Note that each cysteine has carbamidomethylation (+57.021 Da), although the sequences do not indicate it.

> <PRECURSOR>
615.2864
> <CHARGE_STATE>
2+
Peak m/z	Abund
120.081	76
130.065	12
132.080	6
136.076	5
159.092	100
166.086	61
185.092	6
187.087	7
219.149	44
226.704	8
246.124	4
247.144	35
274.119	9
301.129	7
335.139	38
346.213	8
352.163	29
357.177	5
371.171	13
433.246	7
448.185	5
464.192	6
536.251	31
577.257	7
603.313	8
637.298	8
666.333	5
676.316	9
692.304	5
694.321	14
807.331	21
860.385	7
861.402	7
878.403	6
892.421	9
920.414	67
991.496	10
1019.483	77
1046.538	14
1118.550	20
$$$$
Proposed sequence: FVVSCTPSWF, probability 0.99
Calculated mass: 1228.5587 Da; Matched intensity: 58%; Bonds covered: 7 of 9; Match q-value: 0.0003; Taxon: Homo sapiens; Peptide ends: one end was not made by the enzyme; Residues the ladder does not order: F1-V2, P7-S8
Identified fragments:
mz,ion
159.092,Imm-W
120.081,Imm-F
166.086,y1
219.149,a2
247.144,b2
536.251,y4
352.163,y2
694.321,b6
371.171,int(PSW)
274.119,int(SW)
676.316,b6-H2O
346.213,b3
637.298,y5
433.246,b4
860.385,b8-H2O
878.403,b8
185.092,int(PS)
448.185,int(VSCT)
246.124,int(SW-CO)

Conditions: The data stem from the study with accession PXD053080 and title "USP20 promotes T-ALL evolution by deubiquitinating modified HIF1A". Source organism: Homo sapiens. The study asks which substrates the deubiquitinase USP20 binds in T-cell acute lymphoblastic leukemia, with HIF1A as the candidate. Recorded for this sample: material: cell lysate immunoprecipitate; genotype: USP20-Flag overexpression; treatment: anti-Flag (USP20-Flag) pull-down. The protein sample was treated with trypsin for digestion. The mass spectrometer used for acquisition was Orbitrap Exploris 480. Peaks come from MaxQuant's processed lists, in which most multiply charged fragments are given as 1+.